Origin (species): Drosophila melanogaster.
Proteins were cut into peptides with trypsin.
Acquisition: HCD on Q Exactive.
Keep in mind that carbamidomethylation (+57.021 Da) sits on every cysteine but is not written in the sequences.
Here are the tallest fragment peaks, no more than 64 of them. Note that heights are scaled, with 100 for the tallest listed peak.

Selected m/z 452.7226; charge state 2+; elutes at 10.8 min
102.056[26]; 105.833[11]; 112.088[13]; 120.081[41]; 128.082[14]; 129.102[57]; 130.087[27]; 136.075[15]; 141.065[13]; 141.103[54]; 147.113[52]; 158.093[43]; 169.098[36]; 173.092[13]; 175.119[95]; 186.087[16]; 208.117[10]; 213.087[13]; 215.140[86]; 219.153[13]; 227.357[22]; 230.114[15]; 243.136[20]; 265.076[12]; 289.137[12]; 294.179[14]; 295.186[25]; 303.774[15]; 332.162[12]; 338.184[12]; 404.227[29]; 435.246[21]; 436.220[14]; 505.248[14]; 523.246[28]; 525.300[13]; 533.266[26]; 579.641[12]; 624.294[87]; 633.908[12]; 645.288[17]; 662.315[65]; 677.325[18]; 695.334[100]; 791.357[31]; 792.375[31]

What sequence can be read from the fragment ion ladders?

The precursor is at m/z 452.7226, its charge is 2+, and its neutral mass is 903.431 Da.

From the C-terminus, the y series, with water plus one proton (19.018) as its origin:
y1 175.119: +156.101 = R
y3 404.227: +229.108 = possibly Q + T (order not shown)
y4 533.266: +129.039 = E
y5 662.315: +129.049 = E
y6 791.357: +129.042 = E
Last y ion to MH+: 113.08 = L/I

Partial sequence: LEEE{229.108}R. Leu and Ile weigh the same, so both are written L.

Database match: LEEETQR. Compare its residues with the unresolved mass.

TQ weighs 229.106, for the gap of 229.108.
The whole peptide comes to 903.430 Da, against 903.431 measured.

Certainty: 0.95
Matched peaks: 175.119 -> y1, 404.227 -> y3, 533.266 -> y4, 662.315 -> y5, 791.357 -> y6, 243.136 -> b2, 158.093 -> y1-NH3, 645.288 -> y5-NH3, 215.140 -> a2, 102.056 -> immonium E, 112.088 -> immonium R-NH3
Apparently also in the isolation window: IPATSSSSR, charge 2, m/z 453.24; its peaks: 436.220 -> y4, 523.246 -> y5, 624.294 -> y6, 695.334 -> y7